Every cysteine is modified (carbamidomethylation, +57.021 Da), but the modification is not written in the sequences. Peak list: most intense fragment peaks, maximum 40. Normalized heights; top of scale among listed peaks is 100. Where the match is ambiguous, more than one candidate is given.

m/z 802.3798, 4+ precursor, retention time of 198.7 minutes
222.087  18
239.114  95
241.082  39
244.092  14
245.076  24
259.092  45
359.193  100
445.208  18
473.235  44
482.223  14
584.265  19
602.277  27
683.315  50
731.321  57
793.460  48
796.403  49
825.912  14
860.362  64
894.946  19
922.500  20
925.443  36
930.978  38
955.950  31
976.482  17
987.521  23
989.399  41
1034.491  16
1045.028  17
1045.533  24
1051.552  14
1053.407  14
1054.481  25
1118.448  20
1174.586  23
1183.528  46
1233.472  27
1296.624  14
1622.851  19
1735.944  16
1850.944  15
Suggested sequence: THPEFAIEEELPRTPLLDEEEEENPDK (0.99)
Mods: none; Error: -1.2 ppm; Explained intensity: 79%; Source protein: Plasma membrane calcium-transporting ATPase 4 (ATP2B4, P23634); Protein positions: 1168-1194; Species: Homo sapiens; Precursor neutral mass: 3205.490 Da; Order not fixed by the main ion series: T1-H2, P3-A6, P12-T14, P15-L16, P25-K27
Labelled peaks:
222.087  18 "unknown"
239.114  95 "b2"
241.082  39 "internal EE-H2O"
244.092  14 "internal EN"
245.076  24 "internal DE"
259.092  45 "internal EE"
359.193  100 "y3"
445.208  18 "internal PEFA"
473.235  44 "y4"
482.223  14 "unknown"
584.265  19 "y5-H2O"
602.277  27 "y5"
683.315  50 "b6"
731.321  57 "y6"
793.460  48 "unknown"
796.403  49 "b7"
825.912  14 "b14 2+"
860.362  64 "y7"
894.946  19 "unknown"
922.500  20 "unknown"
925.443  36 "b8"
930.978  38 "b16 2+"
955.950  31 "y16 2+"
976.482  17 "unknown"
987.521  23 "b17 2+"
989.399  41 "y8"
1034.491  16 "unknown"
1045.028  17 "b18 2+"
1045.533  24 "b18 2+ isotope"
1051.552  14 "unknown"
1053.407  14 "unknown"
1054.481  25 "b9"
1118.448  20 "y9"
1174.586  23 "unknown"
1183.528  46 "b10"
1233.472  27 "y10"
1296.624  14 "unknown"
1622.851  19 "unknown"
1735.944  16 "unknown"
1850.944  15 "unknown"

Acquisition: Sampled organism(s): Homo sapiens. Recorded for this sample: material: high-grade serous ovarian tumour tissue; clinical group: high-grade serous ovarian cancer. Method used for fragmentation: HCD.